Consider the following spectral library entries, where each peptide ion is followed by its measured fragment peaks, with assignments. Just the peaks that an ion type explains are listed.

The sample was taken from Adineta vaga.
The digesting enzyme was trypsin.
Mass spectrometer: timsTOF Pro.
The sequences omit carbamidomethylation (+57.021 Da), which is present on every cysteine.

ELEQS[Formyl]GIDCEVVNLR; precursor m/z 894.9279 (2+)
243.1343	201	b2
288.2047	231	y2
372.1805	206	b3
402.2455	504	y3
500.2379	328	b4
501.3154	615	y4
597.2578	188	b5-H2O
600.3801	338	y5
654.2734	424	b6-H2O
672.2882	167	b6
709.3343	137	y12²⁺
729.4276	280	y6
767.3631	162	b7-H2O
768.3500	172	b7-NH3
773.8648	488	y13²⁺
785.3671	443	b7
830.4042	118	y14²⁺
886.4171	532	p-NH3²⁺
889.4622	419	y7
900.3930	129	b8
1004.4822	999	y8
1174.5962	324	y10
1289.6127	179	y11
Match confidence: 0.90